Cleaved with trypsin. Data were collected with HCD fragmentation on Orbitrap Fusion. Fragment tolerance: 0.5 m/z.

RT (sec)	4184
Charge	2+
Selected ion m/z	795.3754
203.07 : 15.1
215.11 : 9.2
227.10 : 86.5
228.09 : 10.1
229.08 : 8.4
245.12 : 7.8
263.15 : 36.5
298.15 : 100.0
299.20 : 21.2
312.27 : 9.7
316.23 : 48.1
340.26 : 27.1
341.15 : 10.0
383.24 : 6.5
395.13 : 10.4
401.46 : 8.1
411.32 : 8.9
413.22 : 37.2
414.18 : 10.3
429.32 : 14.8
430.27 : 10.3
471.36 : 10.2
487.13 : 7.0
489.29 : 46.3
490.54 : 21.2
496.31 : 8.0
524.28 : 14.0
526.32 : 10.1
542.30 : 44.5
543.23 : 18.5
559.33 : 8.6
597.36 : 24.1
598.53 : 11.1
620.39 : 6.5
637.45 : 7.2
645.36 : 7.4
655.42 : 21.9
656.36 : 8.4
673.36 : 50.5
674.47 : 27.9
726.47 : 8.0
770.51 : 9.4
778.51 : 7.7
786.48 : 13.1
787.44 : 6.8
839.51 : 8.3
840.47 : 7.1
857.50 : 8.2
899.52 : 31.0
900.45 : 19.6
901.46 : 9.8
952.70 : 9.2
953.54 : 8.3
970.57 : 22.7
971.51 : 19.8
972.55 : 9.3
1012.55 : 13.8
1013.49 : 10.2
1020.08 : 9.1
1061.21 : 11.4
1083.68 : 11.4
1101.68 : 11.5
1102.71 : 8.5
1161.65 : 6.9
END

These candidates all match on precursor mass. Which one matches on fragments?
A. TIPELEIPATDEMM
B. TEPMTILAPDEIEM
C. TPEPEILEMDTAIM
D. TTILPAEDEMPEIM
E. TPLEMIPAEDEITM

D, which is TTILPAEDEMPEIM.

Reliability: confident, 99%
Annotated peaks:
263.15 → y2 +IM
489.29 → y4 +PE
620.39 → y5 +M
1161.65 → y10
203.07 → b2 +TT
316.23 → b3 +I
429.32 → b4 +L
526.32 → b5 +P
597.36 → b6 +A
726.47 → b7 +E
970.57 → b9 +DE
1101.68 → b10 +M
245.12 → y2-H2O
298.15 → b3-H2O
411.32 → b4-H2O
786.48 → p-H2O++
598.53 → b6 isotope
1102.71 → b10 isotope